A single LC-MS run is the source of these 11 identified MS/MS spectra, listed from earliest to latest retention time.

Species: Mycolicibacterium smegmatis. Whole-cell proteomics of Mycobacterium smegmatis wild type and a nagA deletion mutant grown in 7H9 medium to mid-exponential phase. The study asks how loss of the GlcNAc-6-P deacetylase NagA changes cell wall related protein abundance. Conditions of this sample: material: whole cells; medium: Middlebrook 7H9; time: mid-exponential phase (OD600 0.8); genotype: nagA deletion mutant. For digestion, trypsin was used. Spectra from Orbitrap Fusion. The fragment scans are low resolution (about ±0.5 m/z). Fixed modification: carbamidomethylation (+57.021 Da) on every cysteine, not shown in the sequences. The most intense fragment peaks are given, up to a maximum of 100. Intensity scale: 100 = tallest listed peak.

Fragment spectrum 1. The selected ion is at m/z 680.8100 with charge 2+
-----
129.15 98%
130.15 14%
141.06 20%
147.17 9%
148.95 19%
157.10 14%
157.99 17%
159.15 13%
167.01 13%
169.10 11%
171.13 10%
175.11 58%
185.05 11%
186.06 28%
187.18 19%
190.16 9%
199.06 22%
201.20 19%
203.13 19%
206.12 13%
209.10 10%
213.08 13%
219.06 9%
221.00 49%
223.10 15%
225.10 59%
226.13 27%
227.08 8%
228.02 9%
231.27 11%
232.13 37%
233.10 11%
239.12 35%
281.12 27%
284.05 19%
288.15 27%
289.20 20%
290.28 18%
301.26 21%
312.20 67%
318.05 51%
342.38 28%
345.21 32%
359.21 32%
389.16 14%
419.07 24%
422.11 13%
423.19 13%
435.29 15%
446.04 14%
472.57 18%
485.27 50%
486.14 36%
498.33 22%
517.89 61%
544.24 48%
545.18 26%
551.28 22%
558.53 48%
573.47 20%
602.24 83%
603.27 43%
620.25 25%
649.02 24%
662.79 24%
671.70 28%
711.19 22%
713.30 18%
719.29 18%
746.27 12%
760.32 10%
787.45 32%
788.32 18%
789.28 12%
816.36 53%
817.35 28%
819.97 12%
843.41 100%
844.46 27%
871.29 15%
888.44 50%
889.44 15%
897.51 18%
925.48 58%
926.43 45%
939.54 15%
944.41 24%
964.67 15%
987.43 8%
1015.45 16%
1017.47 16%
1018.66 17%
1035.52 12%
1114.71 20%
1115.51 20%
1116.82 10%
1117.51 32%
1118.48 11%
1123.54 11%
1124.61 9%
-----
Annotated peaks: [(312.20, "y2"), (498.33, "y4"), (746.27, "y6"), (843.41, "y7"), (944.41, "y8"), (203.13, "b2"), (318.05, "b3"), (157.10, "y1-H2O"), (185.05, "b2-H2O"), (389.16, "a4"), (175.11, "y1 or a2"), (671.70, "prec-H2O++"), (844.46, "y7 13C")]
Potential peptides:
- SDDVTPTFADHR [0.99]
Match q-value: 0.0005; Species: Mycolicibacterium smegmatis; Precursor neutral mass: 1359.605 Da

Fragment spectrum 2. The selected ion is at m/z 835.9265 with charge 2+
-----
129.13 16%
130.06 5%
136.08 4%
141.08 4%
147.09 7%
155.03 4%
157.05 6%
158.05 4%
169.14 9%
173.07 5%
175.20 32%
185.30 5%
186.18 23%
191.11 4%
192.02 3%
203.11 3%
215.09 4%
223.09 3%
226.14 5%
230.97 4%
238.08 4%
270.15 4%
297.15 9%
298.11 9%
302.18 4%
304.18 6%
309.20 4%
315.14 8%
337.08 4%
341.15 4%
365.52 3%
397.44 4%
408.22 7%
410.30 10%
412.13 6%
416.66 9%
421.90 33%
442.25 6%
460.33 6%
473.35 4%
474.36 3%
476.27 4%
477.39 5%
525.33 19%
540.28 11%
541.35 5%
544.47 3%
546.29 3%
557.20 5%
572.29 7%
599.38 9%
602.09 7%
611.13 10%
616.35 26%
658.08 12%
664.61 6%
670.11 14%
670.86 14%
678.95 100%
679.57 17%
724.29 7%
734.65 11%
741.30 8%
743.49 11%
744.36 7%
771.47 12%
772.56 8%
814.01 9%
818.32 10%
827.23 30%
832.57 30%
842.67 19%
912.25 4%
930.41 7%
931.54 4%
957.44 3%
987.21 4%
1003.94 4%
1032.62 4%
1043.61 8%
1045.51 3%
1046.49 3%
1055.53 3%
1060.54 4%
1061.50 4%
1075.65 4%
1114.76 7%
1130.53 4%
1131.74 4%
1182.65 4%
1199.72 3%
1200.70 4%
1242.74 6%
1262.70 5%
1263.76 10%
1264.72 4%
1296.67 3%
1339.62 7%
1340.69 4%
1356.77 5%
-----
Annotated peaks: [(175.20, "y1"), (616.35, "y5"), (832.57, "y7"), (1060.54, "y9"), (1131.74, "y10"), (1356.77, "y13"), (678.95, "y13++"), (743.49, "y14++"), (186.18, "b2"), (315.14, "b3"), (412.13, "b4"), (540.28, "b6"), (611.13, "b7"), (724.29, "b8"), (1055.53, "b11"), (599.38, "y5-NH3"), (1043.61, "y9-NH3"), (1242.74, "y12-NH3"), (670.11, "y13-H2O++"), (734.65, "y14-H2O++"), (169.14, "b2-NH3"), (297.15, "b3-H2O"), (827.23, "prec-H2O++"), (541.35, "b6 13C")]
Potential peptides:
- GQEPGAALDTDTALRR [0.99]
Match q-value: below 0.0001; Species: Mycolicibacterium smegmatis; Precursor neutral mass: 1669.838 Da

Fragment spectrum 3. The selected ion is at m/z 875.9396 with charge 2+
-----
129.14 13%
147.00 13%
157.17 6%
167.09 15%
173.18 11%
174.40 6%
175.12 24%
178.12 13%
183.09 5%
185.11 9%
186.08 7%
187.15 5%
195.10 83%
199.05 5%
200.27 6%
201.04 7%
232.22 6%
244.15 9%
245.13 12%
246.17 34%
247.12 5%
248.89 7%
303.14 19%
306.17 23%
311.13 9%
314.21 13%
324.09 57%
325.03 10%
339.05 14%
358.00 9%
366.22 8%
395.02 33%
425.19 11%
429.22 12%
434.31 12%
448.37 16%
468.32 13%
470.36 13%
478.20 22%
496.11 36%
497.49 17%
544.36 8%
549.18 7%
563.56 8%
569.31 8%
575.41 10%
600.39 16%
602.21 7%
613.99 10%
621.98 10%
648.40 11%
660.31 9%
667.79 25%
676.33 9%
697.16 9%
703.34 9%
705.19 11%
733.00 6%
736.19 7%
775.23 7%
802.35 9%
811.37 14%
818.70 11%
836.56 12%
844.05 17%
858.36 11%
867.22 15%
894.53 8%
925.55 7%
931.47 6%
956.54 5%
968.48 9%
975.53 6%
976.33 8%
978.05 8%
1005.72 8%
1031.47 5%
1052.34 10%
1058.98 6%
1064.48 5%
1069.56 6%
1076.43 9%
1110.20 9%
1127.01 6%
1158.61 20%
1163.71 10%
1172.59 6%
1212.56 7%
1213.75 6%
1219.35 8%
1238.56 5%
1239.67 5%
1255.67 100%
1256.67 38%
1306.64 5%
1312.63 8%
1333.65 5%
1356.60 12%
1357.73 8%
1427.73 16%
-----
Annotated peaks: [(175.12, "y1"), (246.17, "y2"), (602.21, "y6"), (1158.61, "y12"), (1255.67, "y13"), (1356.60, "y14"), (1427.73, "y15"), (195.10, "b2"), (324.09, "b3"), (395.02, "b4"), (496.11, "b5"), (157.17, "y1-H2O"), (1238.56, "y13-NH3"), (306.17, "b3-H2O"), (478.20, "b5-H2O"), (703.34, "b8-H2O"), (167.09, "a2"), (468.32, "a5"), (802.35, "y8 or b9-H2O"), (867.22, "prec-H2O++"), (1239.67, "y13-NH3 13C"), (1256.67, "y13 13C"), (1357.73, "y14 13C")]
Potential peptides:
- GHEATPGAVESLAGLDAR [0.99]
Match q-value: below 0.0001; Species: Mycolicibacterium smegmatis; Precursor neutral mass: 1749.865 Da

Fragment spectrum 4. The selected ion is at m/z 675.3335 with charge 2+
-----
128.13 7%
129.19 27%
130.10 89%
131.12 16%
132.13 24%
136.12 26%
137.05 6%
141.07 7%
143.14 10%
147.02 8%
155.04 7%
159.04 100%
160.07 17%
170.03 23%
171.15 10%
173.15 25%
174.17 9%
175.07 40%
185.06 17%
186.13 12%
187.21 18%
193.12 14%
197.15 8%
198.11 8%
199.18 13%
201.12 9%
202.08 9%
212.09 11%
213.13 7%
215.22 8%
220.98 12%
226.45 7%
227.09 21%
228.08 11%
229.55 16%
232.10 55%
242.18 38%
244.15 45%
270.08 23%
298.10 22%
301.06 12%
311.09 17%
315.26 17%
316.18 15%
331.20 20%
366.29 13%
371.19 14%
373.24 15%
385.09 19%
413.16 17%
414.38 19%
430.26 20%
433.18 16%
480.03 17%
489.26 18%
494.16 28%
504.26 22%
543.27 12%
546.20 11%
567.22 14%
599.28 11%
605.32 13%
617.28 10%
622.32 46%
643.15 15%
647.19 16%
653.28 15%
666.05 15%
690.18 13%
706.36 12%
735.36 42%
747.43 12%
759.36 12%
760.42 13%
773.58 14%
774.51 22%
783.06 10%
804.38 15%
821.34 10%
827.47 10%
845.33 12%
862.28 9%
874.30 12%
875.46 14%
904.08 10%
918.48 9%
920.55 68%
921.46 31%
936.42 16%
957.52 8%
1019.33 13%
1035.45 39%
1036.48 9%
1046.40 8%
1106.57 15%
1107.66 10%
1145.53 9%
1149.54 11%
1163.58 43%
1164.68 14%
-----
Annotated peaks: [(175.07, "y1"), (232.10, "y2"), (331.20, "y3"), (494.16, "y4"), (622.32, "y5"), (735.36, "y6"), (920.55, "y8"), (1035.45, "y9"), (1106.57, "y10"), (1163.58, "y11"), (244.15, "b2"), (315.26, "b3"), (430.26, "b4"), (605.32, "y5-NH3"), (1145.53, "y11-H2O"), (136.12, "imm(Y)"), (921.46, "y8 13C"), (1036.48, "y9 13C"), (1107.66, "y10 13C"), (1164.68, "y11 13C")]
Potential peptides:
- WGADGQLQYVGR [0.99]
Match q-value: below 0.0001; Precursor neutral mass: 1348.652 Da

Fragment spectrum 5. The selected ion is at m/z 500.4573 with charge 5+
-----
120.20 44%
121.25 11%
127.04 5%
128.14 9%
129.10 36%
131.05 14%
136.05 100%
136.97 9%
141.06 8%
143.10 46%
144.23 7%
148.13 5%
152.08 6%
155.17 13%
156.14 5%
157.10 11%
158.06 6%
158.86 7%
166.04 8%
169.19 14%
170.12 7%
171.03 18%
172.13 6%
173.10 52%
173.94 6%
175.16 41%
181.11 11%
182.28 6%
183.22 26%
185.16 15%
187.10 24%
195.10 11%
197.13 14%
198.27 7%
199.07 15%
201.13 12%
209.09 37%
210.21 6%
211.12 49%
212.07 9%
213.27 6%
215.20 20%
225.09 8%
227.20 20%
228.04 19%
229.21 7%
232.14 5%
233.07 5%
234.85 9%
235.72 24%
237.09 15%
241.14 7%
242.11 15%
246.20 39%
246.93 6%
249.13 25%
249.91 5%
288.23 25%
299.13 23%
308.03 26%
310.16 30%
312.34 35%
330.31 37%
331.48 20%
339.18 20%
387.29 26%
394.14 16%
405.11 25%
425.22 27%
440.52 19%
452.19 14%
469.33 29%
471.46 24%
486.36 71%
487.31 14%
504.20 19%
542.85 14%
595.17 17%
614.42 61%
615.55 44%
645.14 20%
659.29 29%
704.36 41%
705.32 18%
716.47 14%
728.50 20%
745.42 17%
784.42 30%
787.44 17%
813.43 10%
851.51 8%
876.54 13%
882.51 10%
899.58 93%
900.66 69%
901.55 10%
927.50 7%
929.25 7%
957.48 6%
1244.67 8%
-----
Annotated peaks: [(175.16, "y1"), (246.20, "y2"), (181.11, "y3++"), (813.43, "y14++"), (542.85, "y14+++"), (927.50, "y16++"), (201.13, "b2"), (157.10, "y1-H2O"), (183.22, "b2-H2O"), (173.10, "a2"), (645.14, "y11++ or b6"), (784.42, "y7 or b14++"), (120.20, "imm(F)"), (136.05, "imm(Y)")]
Potential peptides:
- TVAPEFEVHSLHGYFLRPGDAR [0.90]
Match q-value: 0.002; Species: Mycolicibacterium smegmatis; Precursor neutral mass: 2497.250 Da

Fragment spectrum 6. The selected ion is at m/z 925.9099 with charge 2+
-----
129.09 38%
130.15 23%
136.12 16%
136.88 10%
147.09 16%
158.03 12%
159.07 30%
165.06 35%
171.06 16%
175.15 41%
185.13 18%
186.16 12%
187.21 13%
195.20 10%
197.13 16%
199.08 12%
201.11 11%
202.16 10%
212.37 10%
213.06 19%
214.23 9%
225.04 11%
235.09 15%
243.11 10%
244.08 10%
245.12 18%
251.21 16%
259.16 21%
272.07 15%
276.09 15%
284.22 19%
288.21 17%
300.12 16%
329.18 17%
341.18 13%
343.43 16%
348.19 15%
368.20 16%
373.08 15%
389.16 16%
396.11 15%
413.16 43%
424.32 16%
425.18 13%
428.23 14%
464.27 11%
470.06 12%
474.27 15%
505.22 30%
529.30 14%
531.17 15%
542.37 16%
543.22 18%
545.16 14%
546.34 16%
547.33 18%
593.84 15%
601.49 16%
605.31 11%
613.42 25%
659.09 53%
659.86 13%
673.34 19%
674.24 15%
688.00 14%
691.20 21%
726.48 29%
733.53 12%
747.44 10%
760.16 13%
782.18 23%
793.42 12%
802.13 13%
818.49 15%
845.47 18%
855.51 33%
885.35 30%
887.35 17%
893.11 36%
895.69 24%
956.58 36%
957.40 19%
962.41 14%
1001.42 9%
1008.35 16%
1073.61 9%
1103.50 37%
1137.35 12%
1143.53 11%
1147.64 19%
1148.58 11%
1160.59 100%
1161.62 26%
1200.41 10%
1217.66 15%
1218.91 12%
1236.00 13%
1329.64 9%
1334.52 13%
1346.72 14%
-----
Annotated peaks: [(175.15, "y1"), (413.16, "y3"), (542.37, "y4"), (613.42, "y5"), (726.48, "y6"), (855.51, "y7"), (956.58, "y8"), (1103.50, "y9"), (1160.59, "y10"), (1346.72, "y11"), (505.22, "b4"), (691.20, "b5"), (373.08, "b3-H2O"), (673.34, "b5-H2O"), (259.16, "b2-NH3 or y2-NH3"), (276.09, "b2 or y2"), (159.07, "imm(W)"), (957.40, "y8 13C"), (1161.62, "y10 13C")]
Potential peptides:
- M(ox)QDNWGFTELAEHTR [0.99]
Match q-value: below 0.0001; Species: Mycolicibacterium smegmatis; Precursor neutral mass: 1849.805 Da

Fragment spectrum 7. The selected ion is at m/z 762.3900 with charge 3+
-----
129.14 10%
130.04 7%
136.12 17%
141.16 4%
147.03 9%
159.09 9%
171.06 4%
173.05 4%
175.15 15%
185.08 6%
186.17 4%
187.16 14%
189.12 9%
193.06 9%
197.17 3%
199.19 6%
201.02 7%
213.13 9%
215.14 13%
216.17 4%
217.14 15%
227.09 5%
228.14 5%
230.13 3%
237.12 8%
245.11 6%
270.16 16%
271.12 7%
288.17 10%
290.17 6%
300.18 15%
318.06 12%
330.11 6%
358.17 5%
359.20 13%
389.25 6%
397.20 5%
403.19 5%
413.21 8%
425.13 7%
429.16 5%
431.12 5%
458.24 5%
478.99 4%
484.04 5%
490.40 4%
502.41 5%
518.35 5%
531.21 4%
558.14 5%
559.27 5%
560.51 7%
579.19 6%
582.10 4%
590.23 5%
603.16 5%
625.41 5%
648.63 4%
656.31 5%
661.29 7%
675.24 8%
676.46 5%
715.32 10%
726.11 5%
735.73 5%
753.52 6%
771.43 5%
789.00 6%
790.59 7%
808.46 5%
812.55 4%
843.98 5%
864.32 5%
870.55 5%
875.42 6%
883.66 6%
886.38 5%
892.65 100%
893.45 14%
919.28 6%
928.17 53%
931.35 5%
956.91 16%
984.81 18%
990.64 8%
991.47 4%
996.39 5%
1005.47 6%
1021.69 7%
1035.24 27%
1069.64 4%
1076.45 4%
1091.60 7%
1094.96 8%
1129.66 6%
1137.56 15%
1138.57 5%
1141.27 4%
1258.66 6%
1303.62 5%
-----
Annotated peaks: [(175.15, "y1"), (288.17, "y2"), (359.20, "y3"), (715.32, "y7"), (931.35, "y9"), (1091.60, "y10"), (1303.62, "y12"), (843.98, "y15++"), (892.65, "y16++"), (928.17, "y17++"), (984.81, "y18++"), (1035.24, "y19++"), (217.14, "b2"), (318.06, "b3"), (431.12, "b4"), (270.16, "y2-H2O"), (189.12, "a2"), (290.17, "a3"), (300.18, "b3-H2O or b6++"), (413.21, "b4-H2O or y4-NH3")]
Potential peptides:
- SETLAPNIRPDCTDALTAALR [0.99]
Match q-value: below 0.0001; Species: Mycolicibacterium smegmatis; Precursor neutral mass: 2284.148 Da

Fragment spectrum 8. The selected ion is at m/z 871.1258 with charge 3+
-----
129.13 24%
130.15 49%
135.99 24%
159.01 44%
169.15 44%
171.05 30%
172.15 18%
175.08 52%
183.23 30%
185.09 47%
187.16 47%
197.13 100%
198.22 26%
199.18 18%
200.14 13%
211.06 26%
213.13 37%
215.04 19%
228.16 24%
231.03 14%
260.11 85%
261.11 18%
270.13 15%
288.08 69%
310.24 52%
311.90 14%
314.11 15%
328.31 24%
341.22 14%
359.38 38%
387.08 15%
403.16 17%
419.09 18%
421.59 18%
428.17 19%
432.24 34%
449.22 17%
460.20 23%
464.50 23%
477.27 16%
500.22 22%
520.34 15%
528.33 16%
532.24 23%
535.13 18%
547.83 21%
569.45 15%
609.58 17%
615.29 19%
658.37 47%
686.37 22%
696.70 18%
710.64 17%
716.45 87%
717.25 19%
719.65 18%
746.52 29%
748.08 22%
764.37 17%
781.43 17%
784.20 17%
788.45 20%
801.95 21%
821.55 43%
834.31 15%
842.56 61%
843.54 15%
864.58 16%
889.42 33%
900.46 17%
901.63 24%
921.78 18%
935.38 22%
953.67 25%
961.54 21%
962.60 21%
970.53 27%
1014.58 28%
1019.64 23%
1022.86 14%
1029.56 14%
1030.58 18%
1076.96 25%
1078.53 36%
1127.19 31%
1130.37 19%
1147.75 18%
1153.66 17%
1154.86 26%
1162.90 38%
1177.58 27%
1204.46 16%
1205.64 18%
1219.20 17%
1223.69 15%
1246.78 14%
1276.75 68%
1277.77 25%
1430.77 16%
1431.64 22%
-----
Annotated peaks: [(175.08, "y1"), (432.24, "y4"), (658.37, "y6"), (821.55, "y7"), (1078.53, "y10"), (1177.58, "y11"), (1276.75, "y12"), (764.37, "y14++"), (962.60, "y18++"), (1019.64, "y20++"), (1127.19, "y22++"), (1162.90, "y23++"), (288.08, "b2"), (460.20, "b4"), (1219.20, "b24++"), (270.13, "b2-H2O"), (260.11, "a2"), (135.99, "imm(Y)"), (159.01, "imm(W)"), (1277.77, "y12 13C")]
Potential peptides:
- TWATNGGIANVHIVVASVYPELGSR [0.99]
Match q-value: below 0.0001; Species: Mycolicibacterium smegmatis; Precursor neutral mass: 2610.356 Da

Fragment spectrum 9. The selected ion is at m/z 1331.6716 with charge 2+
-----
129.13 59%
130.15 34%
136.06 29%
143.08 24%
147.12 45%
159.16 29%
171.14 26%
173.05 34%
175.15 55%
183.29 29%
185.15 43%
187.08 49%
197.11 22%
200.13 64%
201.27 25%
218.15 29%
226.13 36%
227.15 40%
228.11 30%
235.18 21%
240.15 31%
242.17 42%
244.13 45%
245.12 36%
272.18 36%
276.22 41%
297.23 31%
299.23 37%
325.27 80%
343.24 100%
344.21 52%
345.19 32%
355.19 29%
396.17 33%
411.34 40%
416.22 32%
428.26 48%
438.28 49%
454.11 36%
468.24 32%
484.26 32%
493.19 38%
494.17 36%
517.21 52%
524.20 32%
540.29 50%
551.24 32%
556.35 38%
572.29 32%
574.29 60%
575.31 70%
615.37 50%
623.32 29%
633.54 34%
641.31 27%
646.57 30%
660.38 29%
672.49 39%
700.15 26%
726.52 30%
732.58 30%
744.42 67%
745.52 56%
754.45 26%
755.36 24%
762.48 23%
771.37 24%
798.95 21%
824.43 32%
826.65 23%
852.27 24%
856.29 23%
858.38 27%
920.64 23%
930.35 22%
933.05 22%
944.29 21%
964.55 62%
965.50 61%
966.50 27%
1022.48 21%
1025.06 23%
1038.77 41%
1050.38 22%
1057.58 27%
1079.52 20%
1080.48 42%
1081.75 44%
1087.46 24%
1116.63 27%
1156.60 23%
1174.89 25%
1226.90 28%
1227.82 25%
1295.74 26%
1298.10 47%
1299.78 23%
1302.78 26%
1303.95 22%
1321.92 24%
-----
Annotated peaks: [(147.12, "y1"), (276.22, "y2"), (517.21, "y5"), (574.29, "y6"), (744.42, "y8"), (964.55, "y10"), (1079.52, "y11"), (798.95, "y16++"), (171.14, "b2"), (242.17, "b3"), (343.24, "b4"), (129.13, "y1-H2O"), (438.28, "b5-H2O"), (824.43, "b9-NH3"), (143.08, "a2"), (136.06, "imm(Y)")]
Potential peptides:
- GLATIGEQAGPAEGLAFDGYGIGGALEK [0.98]
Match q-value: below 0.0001; Species: Mycolicibacterium smegmatis; Precursor neutral mass: 2661.329 Da

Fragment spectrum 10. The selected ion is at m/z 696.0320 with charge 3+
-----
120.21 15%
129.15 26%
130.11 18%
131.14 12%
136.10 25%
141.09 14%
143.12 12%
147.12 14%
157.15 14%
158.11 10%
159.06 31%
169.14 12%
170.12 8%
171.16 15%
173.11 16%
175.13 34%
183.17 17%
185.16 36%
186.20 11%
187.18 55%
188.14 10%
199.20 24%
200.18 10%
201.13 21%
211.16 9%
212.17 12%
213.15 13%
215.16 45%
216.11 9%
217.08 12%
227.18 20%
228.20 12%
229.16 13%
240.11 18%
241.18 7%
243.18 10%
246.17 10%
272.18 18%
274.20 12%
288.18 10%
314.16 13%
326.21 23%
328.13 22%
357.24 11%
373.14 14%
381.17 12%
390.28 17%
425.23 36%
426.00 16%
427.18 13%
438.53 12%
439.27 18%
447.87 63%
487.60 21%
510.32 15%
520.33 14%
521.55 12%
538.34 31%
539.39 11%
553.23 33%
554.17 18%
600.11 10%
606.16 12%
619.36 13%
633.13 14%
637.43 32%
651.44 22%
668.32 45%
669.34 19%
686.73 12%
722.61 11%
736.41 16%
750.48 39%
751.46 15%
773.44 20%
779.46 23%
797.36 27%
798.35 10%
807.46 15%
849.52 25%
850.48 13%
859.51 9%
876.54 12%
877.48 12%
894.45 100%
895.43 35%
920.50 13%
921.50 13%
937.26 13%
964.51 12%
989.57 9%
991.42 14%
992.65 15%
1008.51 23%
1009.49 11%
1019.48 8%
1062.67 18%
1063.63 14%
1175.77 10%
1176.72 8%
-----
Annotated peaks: [(175.13, "y1"), (390.28, "y3"), (553.23, "y4"), (668.32, "y5"), (797.36, "y6"), (894.45, "y7"), (447.87, "y7++"), (1008.51, "y8"), (619.36, "y11++"), (211.16, "b2"), (439.27, "b4"), (538.34, "b5"), (651.44, "b6"), (750.48, "b7"), (849.52, "b8"), (920.50, "b9"), (157.15, "y1-H2O"), (272.18, "y2-NH3"), (991.42, "y8-NH3"), (520.33, "b5-H2O"), (989.57, "b10-H2O"), (183.17, "a2"), (510.32, "a5"), (136.10, "imm(Y)"), (539.39, "b5 13C"), (669.34, "y5 13C"), (751.46, "b7 13C"), (798.35, "y6 13C"), (850.48, "b8 13C"), (895.43, "y7 13C"), (1009.49, "y8 13C")]
Potential peptides:
- LPLDVLVVASANPEDYTNR [0.99]
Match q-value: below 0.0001; Precursor neutral mass: 2085.074 Da

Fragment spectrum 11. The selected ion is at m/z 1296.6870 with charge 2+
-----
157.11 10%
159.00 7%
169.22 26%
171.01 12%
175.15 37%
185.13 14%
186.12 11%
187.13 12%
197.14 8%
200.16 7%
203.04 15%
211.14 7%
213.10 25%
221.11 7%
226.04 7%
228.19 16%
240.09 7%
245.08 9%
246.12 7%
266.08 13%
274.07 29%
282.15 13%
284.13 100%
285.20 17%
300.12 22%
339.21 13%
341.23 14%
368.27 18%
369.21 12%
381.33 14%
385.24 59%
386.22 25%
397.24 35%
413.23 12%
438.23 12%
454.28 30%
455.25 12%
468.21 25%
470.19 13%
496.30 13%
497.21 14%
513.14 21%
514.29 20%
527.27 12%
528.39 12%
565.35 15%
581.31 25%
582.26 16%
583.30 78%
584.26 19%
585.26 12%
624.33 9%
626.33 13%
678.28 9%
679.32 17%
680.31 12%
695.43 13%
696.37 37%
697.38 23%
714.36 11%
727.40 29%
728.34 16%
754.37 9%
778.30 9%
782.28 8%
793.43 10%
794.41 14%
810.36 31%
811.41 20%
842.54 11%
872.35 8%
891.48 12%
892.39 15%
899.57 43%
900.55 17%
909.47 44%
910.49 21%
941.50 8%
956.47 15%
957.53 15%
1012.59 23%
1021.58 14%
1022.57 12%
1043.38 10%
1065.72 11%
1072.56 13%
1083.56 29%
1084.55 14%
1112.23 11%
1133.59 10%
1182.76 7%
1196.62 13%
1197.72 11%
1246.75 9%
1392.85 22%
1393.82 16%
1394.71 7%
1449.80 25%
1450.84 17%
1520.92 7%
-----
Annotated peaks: [(175.15, "y1"), (385.24, "y3"), (514.29, "y4"), (727.40, "y6"), (899.57, "y8"), (1012.59, "y9"), (1083.56, "y10"), (1196.62, "y11"), (1392.85, "y13"), (1449.80, "y14"), (1520.92, "y15"), (213.10, "b2"), (284.13, "b3"), (397.24, "b4"), (454.28, "b5"), (583.30, "b6"), (696.37, "b7"), (810.36, "b8"), (909.47, "b9"), (1072.56, "b10"), (157.11, "y1-H2O"), (368.27, "y3-NH3"), (496.30, "y4-H2O"), (266.08, "b3-H2O"), (565.35, "b6-H2O"), (678.28, "b7-H2O"), (793.43, "b8-NH3"), (891.48, "b9-H2O"), (185.13, "a2"), (842.54, "y7 or y16++"), (455.25, "b5 13C"), (584.26, "b6 13C"), (728.34, "y6 13C"), (811.41, "b8 13C"), (900.55, "y8 13C"), (910.49, "b9 13C"), (1084.55, "y10 13C"), (1197.72, "y11 13C"), (1393.82, "y13 13C"), (1450.84, "y14 13C")]
Potential peptides:
- DPALGELNVYAGPVLAIGDNVEPLR [0.99]
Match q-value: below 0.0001; Species: Mycolicibacterium smegmatis; Precursor neutral mass: 2591.359 Da